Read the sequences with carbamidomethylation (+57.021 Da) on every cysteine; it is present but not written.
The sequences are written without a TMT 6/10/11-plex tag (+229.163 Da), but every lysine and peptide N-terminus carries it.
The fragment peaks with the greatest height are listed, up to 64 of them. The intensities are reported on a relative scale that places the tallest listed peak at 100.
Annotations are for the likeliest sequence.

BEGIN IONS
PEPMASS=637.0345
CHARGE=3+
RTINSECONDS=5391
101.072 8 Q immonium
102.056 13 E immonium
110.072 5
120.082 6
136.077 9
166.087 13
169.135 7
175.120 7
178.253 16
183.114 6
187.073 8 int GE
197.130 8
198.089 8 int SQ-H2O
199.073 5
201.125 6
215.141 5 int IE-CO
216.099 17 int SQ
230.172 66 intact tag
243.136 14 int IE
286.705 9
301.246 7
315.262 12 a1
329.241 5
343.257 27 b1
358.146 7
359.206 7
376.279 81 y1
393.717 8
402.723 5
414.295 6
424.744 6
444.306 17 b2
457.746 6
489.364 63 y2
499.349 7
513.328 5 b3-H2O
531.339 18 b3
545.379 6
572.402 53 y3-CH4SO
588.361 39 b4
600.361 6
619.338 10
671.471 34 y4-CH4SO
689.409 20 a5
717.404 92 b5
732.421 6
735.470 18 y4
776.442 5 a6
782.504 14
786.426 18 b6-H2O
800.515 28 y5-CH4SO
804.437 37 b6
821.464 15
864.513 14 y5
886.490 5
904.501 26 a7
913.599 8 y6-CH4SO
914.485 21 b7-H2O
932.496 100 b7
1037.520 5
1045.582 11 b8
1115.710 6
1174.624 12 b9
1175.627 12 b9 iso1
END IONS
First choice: ITSGESQIEVM[+15.9949]LK
Confidence in the match: 99%
Runners-up: none in contention
PTMs: oxidation on M11 | Elemental formula: C77[13C]8H147N17[15N]2O27S | Calculated mass: 1908.0644 Da | Share of listed intensity explained: 80% | Bond coverage: 11 of 12 | Protein match: Ribosomal protein L7Ae/L30e/S12e/Gadd45 (Dhaf_3677, B8FR07) | Residues: 18-30 | Organism: Desulfitobacterium hafniense | Precursor neutral mass: 1908.082 Da

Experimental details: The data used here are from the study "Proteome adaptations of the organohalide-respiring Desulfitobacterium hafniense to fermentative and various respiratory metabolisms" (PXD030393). Origin (species): Desulfitobacterium hafniense DCB-2. Conditions of this sample: strain: DCB-2; material: cells; extract: OFF-Gel peptide fraction; fraction: 02. Peptides were generated by digestion with trypsin. Spectra were recorded on Orbitrap Fusion Lumos using HCD fragmentation.